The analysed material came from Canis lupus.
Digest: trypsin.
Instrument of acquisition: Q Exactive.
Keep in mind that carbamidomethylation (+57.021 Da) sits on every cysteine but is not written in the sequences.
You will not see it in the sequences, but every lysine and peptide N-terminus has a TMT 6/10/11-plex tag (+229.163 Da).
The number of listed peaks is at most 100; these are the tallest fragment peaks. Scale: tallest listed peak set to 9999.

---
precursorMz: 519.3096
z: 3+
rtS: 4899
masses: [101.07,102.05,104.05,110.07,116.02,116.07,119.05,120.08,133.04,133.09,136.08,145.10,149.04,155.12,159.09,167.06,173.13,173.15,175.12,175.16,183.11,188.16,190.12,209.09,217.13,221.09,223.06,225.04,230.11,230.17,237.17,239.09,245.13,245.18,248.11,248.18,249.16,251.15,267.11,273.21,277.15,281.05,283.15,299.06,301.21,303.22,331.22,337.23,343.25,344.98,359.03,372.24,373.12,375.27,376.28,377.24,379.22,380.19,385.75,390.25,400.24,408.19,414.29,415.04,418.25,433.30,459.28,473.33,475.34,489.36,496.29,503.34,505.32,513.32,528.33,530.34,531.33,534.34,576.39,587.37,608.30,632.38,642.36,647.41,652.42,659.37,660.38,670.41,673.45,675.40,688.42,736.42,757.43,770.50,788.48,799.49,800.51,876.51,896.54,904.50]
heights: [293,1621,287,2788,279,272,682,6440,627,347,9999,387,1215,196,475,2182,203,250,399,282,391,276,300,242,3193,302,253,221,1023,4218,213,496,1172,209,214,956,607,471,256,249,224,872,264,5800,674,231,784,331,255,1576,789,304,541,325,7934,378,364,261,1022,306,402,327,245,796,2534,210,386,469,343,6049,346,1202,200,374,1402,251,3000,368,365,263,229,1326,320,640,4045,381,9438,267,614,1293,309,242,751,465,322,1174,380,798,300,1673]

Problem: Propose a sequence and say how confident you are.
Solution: TSLEPFYLK (near certain)

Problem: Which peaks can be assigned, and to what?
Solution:
- immonium E, 102.05
- immonium F, 120.08
- immonium Y, 136.08
- internal PF-CO, 217.13
- whole tag, 230.17
- internal PF, 245.13
- y2^2+, 245.18
- internal YL-CO, 249.16
- internal YL, 277.15
- a1, 303.22
- b1, 331.22
- y1, 376.28
- a2, 390.25
- b2-H2O, 400.24
- internal PFY, 408.19
- b2, 418.25
- y2, 489.36
- a3, 503.34
- b3-H2O, 513.32
- b3, 531.33
- a4, 632.38
- b4-H2O, 642.36
- y3, 652.42
- b4, 660.38
- b5, 757.43
- y4, 799.49
- a6, 876.51
- y5, 896.54
- b6, 904.50

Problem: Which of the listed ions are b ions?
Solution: b1, b2, b3, b4, b5 and b6.

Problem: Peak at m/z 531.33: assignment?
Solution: The identity of the m/z 531.33 peak is b3: the first 3 residues (TSL), charge 1+.